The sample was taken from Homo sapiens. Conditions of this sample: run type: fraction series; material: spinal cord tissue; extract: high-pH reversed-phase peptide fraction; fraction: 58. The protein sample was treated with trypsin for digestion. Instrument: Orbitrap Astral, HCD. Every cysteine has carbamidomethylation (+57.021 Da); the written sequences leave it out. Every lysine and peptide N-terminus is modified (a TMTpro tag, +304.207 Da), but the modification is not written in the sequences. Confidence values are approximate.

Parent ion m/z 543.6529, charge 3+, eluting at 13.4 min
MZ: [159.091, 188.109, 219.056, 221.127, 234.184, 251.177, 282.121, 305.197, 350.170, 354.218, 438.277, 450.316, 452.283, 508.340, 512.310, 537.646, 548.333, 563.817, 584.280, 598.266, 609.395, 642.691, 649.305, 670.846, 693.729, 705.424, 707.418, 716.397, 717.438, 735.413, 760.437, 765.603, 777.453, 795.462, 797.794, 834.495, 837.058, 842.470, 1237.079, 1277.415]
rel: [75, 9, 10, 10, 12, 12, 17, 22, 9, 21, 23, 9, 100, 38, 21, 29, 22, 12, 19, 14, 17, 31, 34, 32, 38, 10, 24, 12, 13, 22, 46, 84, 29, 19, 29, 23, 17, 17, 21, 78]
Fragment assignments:
ion	m/z
y_2 +GK	508.340
y_3 +T	609.395
y_3^2+	305.197
y_4 +W	795.462
b_1 +F	452.283
b_3 +PW	735.413
y_4-H2O	777.453
a_3	707.418
precursor-H2O^3+	537.646
imm. W	159.091
Assignment: FPWVWTGK (confidence 99%)
Modified residues: only the fixed ones
Monoisotopic mass: 1627.9372 Da
Bond coverage: 5 of 7
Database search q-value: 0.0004
Protein: Sacsin (SACS, Q9NZJ4)
Organism: Homo sapiens
Neutral mass: 1627.937 Da